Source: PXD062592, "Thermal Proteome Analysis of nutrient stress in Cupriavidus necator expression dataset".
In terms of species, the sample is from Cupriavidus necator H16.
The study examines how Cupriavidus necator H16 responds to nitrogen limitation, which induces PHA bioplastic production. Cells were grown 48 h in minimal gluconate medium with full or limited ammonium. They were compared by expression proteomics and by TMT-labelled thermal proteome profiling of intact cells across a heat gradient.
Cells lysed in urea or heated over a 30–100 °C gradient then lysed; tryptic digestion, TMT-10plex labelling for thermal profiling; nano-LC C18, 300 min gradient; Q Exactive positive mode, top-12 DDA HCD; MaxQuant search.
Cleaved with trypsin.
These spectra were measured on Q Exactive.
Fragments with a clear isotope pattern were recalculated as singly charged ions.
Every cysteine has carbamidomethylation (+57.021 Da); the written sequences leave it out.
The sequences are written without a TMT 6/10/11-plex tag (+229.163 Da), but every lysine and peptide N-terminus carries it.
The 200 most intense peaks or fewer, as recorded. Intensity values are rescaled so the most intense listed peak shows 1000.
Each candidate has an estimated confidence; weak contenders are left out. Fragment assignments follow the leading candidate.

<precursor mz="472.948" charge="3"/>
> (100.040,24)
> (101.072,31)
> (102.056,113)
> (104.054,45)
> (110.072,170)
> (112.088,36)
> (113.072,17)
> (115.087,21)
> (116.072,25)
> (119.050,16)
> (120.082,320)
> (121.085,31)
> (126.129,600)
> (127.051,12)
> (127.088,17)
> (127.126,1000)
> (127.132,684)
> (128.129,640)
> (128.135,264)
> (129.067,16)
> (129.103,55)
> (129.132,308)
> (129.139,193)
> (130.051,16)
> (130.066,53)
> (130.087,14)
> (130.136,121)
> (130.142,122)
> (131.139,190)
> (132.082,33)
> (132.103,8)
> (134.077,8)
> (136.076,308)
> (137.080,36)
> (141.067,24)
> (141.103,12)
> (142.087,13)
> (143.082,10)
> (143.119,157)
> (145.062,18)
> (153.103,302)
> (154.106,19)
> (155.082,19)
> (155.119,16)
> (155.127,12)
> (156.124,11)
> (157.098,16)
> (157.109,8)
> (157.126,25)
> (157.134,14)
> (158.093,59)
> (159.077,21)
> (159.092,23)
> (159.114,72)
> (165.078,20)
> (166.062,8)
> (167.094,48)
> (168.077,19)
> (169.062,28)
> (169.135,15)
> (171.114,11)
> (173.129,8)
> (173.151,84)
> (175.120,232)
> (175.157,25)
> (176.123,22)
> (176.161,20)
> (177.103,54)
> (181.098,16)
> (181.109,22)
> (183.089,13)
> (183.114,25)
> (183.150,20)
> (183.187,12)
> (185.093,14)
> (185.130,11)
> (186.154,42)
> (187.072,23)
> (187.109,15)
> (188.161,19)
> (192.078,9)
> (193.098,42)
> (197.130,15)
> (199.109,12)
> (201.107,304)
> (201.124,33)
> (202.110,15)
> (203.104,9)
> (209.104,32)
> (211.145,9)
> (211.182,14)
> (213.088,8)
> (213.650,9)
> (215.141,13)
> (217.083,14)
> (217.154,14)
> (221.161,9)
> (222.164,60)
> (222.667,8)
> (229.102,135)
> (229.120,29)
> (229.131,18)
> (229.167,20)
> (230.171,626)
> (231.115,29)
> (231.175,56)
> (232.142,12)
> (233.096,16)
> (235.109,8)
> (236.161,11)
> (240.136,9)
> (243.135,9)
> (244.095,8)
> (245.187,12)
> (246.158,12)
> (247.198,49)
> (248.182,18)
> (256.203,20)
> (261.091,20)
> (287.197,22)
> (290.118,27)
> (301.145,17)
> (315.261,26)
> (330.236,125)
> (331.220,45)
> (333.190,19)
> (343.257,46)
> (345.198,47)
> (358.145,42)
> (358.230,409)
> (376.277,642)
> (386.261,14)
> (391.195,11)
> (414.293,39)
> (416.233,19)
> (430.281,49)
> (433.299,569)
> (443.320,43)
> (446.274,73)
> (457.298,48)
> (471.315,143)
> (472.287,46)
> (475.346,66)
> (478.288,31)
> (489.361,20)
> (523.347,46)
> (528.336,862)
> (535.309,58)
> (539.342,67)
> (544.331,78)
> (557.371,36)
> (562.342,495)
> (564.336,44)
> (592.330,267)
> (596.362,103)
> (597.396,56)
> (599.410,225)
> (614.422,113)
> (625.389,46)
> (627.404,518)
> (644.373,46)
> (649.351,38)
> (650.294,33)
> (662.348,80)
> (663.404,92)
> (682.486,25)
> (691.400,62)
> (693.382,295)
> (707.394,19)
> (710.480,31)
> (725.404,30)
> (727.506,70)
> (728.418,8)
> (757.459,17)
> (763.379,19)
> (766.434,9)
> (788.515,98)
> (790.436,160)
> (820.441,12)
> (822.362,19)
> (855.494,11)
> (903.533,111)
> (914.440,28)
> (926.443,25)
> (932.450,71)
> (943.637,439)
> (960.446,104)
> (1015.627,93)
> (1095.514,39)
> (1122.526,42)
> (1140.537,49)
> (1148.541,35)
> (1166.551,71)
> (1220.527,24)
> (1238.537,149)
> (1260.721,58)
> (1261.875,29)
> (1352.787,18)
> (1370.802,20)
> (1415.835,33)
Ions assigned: 376.277 y1 +K, 433.299 y2 +G, 217.154 y2^2, 562.342 y3 +E, 693.382 y4 +M, 790.436 y5 +P, 358.230 b1 +Q, 471.315 b2 +I, 528.336 b3 +G, 627.404 b4 +V, 855.494 b6 +PM, 544.331 y3-18, 330.236 a1, 443.320 a2, 599.410 a4, 358.145 internal PME, 101.072 imm Q, 102.056 imm E, 104.054 imm M, 230.171 whole tag, 126.129 tag reporter, 127.126 tag reporter, 127.132 tag reporter, 128.129 tag reporter, 128.135 tag reporter, 129.132 tag reporter, 129.139 tag reporter, 130.136 tag reporter, 130.142 tag reporter, 131.139 tag reporter, 231.175 whole tag M+1
Shortlist:
1) QIGVPMEGK, probability 99%
Mods: only the fixed ones | Elemental formula: C57[13C]8H111N13[15N]2O17S | Intensity explained: 56% | Bonds covered: 8 of 8 | Protein: Polyisoprenoid-binding protein (H16_A3122, Q0K724) | Position in protein: 43-51 | Organism: Cupriavidus necator | Precursor neutral mass: 1415.822 Da